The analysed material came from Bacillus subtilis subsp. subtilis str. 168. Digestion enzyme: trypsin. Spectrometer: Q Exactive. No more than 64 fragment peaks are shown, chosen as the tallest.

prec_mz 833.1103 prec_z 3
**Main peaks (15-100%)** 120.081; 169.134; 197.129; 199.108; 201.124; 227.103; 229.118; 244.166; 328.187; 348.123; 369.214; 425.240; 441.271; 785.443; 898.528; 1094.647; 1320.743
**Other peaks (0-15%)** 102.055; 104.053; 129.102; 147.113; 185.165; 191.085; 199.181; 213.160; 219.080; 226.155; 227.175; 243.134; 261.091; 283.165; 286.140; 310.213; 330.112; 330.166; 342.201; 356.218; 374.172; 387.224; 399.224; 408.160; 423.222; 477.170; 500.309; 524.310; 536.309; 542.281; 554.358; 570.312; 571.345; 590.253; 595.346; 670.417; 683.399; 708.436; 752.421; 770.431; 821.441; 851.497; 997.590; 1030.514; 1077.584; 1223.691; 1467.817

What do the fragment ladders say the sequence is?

Precursor neutral mass is 2496.309 Da (m/z 833.1103, charge state 3+).

y series, C-terminal end first, starting from the mass of water plus a proton (19.018):
y1 147.113: +128.095 = K
y2 244.166: +97.053 = P
y3 387.224: +143.058 = E(+14.02)
y4 500.309: +113.085 = L/I
y5 571.345: +71.036 = A
y6 670.417: +99.072 = V
y7 785.443: +115.026 = D
y8 898.528: +113.085 = L/I
y9 997.590: +99.062 = V
y10 1094.647: +97.057 = P
y11 1223.691: +129.044 = E
y12 1320.743: +97.052 = P
y13 1467.817: +147.074 = F
From the last y ion to the whole peptide (MH+): 1029.50 = residues left unassigned

b ladder, read from the N-terminal end, beginning with a proton (1.007):
b2 229.118: +228.111 = perhaps D + L/I, or E + V, or M + P (order unknown)
b3 328.187: +99.069 = V
b4 441.271: +113.084 = L/I
b5 554.358: +113.087 = L/I
b6 683.399: +129.041 = E
b7 770.431: +87.032 = S
b9 1030.514: +260.083 = perhaps E + M (order unknown)

These steps get as far as [228.111 Da]VLLES[260.083 Da]FPEPVLDVALE(+14.02)PK, leaving the gaps open. Each L may be isoleucine.

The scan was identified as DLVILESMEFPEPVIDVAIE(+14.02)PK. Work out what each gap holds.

DL accounts for the 228.111 gap (calc. 228.111).
ME accounts for the 260.083 gap (calc. 260.083).
The peptide's calculated mass is 2496.307 Da.

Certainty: 0.90
Assigned peaks: y1 +K 147.113; y2 +P 244.166; y3 +E(+14.02) 387.224; y4 +I 500.309; y5 +A 571.345; y6 +V 670.417; y7 +D 785.443; y8 +I 898.528; y9 +V 997.590; y10 +P 1094.647; y11 +E 1223.691; y12 +P 1320.743; y13 +F 1467.817; b2 +DL 229.118; b3 +V 328.187; b4 +I 441.271; b5 +L 554.358; b6 +E 683.399; b7 +S 770.431; b9 +ME 1030.514; y1-18 129.102; y2-18 226.155; y3-18 369.214; b7-18 752.421; a2 201.124; int. PV-28 169.134; int. LV-28 185.165; int. SM-28 191.085; int. PV 197.129; int. PE-28 199.108; int. IL-28 199.181; int. LV 213.160; int. SM 219.080; int. PE 227.103; int. IL 227.175; int. LE 243.134; int. ME 261.091; int. DVA 286.140; int. PVI 310.213; int. ESM-18 330.112; int. LES 330.166; int. ESM 348.123; int. ILE 356.218; int. EFP 374.172; int. IDVA 399.224; int. MEF 408.160; int. PEPV 423.222; int. PVID 425.240; int. PVIDV 524.310; int. PEPVI 536.309; int. PVIDVA 595.346; Imm-E 102.055; Imm-M 104.053; Imm-F 120.081